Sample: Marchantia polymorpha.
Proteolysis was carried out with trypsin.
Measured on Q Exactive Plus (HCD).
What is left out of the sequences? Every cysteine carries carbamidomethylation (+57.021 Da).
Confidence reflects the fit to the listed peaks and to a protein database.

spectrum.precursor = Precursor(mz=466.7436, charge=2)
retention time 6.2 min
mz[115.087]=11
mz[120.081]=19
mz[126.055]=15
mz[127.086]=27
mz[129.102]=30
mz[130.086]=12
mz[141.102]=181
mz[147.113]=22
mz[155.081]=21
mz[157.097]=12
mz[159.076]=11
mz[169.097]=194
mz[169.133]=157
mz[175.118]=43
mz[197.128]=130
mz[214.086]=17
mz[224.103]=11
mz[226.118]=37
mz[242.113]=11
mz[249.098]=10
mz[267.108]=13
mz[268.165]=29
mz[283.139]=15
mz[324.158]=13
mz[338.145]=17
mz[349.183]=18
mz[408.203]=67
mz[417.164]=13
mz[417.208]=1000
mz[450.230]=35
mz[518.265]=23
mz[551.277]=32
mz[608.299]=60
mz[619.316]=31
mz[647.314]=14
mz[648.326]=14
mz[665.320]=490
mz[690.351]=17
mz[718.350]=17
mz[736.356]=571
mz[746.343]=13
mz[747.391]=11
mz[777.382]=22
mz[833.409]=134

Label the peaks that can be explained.
417.208 is y9 2+, 736.356 is y8, 665.320 is y7, 169.097 is int(PA), 141.102 is int(PA-CO), 169.133 is a2, 833.409 is y9, 197.128 is b2, 408.203 is y9-H2O 2+, 608.299 is y6, 175.118 is y1, 226.118 is int(PAG), 450.230 is y4, 551.277 is y5, 268.165 is b3, 349.183 is y3, 718.350 is y8-H2O, 283.139 is int(PAGG), 647.314 is y7-H2O, 324.158 is y7-H2O 2+, 159.076 is int(GT)

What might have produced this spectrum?
VPAGGTTSSR (prob. 0.99)

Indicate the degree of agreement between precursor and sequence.
A theoretical m/z of 466.7434 puts the error at +0.4 ppm.

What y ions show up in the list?
y1, y3, y4, y5, y6, y7, y8 and y9.

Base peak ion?
m/z 417.208 = y9 2+; the last 9 residues (PAGGTTSSR), charge 2+.